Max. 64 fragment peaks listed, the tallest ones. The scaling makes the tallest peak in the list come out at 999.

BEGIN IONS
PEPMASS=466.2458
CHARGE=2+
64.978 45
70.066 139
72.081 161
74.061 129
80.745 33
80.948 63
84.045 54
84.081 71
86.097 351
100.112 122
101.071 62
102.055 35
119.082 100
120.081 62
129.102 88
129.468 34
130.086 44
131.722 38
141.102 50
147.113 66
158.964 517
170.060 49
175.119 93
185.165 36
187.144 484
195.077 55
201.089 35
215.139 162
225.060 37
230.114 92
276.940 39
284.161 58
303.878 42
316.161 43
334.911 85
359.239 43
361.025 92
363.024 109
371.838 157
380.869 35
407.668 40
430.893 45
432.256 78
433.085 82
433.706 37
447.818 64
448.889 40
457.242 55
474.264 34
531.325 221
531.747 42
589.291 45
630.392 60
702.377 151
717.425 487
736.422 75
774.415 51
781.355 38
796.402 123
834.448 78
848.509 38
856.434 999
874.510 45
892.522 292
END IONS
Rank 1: TQLDDALR - highly likely
Molecular formula: C38H66N12O15
Monoisotopic mass: 930.4771 Da
Error: -0.0 ppm
Species: Nitrososphaera viennensis
Precursor neutral mass: 930.477 Da
Ion assignments: Imm-L/I at 86.097; y(6)+ at 702.377; a(1)+ at 74.061; y(1)+ at 175.119; b(2)+ at 230.114; Imm-Q at 101.071; parent-H2O++ at 457.242; Imm-Q-NH3 at 84.045; y(5)+ at 589.291; y(3)+ at 359.239; y(4)+ at 474.264

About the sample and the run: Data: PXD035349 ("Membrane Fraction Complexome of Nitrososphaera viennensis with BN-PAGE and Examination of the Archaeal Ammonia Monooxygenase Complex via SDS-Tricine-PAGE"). This one is from Nitrososphaera viennensis EN76. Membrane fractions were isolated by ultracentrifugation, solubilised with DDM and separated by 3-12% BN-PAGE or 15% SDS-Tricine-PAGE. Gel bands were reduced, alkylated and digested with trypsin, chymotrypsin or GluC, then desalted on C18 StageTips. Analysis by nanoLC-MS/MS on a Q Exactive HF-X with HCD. Sample details: strain: EN76; material: membrane fraction; medium: freshwater medium with ammonium chloride and pyruvate; setting: continuous bioreactor culture; extract: n-dodecyl-beta-D-maltoside solubilised membrane proteins, gel bands. Proteolysis: trypsin. Charge deconvolution was applied to those fragments whose charge was readable.